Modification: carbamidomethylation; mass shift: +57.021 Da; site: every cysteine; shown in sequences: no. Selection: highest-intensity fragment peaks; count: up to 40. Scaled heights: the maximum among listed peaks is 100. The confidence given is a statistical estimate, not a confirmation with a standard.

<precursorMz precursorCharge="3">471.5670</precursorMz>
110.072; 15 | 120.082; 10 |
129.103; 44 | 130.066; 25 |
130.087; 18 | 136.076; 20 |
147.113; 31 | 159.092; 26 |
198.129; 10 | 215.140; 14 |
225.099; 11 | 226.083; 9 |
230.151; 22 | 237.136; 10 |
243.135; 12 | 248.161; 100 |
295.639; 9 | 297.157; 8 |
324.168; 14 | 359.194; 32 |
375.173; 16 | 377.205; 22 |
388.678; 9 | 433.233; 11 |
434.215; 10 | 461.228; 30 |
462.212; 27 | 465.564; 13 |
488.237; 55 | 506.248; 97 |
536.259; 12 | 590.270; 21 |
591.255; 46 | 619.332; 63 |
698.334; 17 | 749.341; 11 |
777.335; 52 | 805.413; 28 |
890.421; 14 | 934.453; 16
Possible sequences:
#1 QNVHEWLEETK (near certain, 99%)
Chemical formula: C62H93N17O21; Calculated mass: 1411.6732 Da; Error: +4.2 ppm; Share of listed intensity explained: 86%; Source protein: Ras-related protein Rab-39B (RAB39B, Q96DA2); Neutral mass: 1411.679 Da; Residues the ladder does not order: Q1-V3
Matched peaks: 110.072 = Imm-H | 129.103 = y1-H2O | 130.087 = y1-NH3 | 147.113 = y1 | 159.092 = Imm-W | 215.140 = internal LE-CO | 225.099 = b2-H2O | 226.083 = b2-NH3 | 230.151 = y2-H2O | 237.136 = internal VH | 243.135 = internal LE | 248.161 = y2 | 295.639 = b5-H2O++ | 324.168 = b3-H2O | 359.194 = y3-H2O | 377.205 = y3 | 388.678 = b6-H2O++ | 461.228 = b4-H2O | 462.212 = b4-NH3 | 465.564 = precursor-H2O+++ | 488.237 = y4-H2O | 506.248 = y4 | 536.259 = y8++ | 590.270 = b5-H2O | 591.255 = b5-NH3 | 619.332 = y5 | 777.335 = b6-NH3 | 805.413 = y6 | 890.421 = b7-NH3 | 934.453 = y7

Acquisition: Organism: Homo sapiens. Fragmentation type: HCD.